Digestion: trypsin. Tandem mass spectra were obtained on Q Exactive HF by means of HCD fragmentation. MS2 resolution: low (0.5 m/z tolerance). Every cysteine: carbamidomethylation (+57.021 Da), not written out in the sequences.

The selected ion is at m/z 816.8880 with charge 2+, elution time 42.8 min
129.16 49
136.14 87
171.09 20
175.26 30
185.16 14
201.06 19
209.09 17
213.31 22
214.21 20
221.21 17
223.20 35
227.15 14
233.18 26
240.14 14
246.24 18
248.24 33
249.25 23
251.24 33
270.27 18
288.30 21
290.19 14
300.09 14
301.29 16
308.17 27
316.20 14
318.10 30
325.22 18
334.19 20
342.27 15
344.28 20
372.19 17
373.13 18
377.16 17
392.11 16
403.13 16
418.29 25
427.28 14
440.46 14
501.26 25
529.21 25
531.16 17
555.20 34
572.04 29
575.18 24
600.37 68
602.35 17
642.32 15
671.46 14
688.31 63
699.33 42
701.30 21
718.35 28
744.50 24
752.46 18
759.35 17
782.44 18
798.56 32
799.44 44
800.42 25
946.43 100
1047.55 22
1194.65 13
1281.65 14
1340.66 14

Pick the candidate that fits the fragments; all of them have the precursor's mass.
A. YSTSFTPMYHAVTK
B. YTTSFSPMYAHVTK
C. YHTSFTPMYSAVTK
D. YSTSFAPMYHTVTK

It is A, YSTSFTPMYHAVTK. Count the b and y ions that match: 9 for A, 5 for B, 4 for C and 6 for D.

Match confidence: confident
Annotated peaks:
y1-H2O	129.16
a2	223.20
b2-H2O	233.18
y2	248.24
b2	251.24
b3-H2O	334.19
y4	418.29
y5	555.20
y6-NH3	701.30
y6	718.35
y8	946.43
y9	1047.55
y10	1194.65
y11	1281.65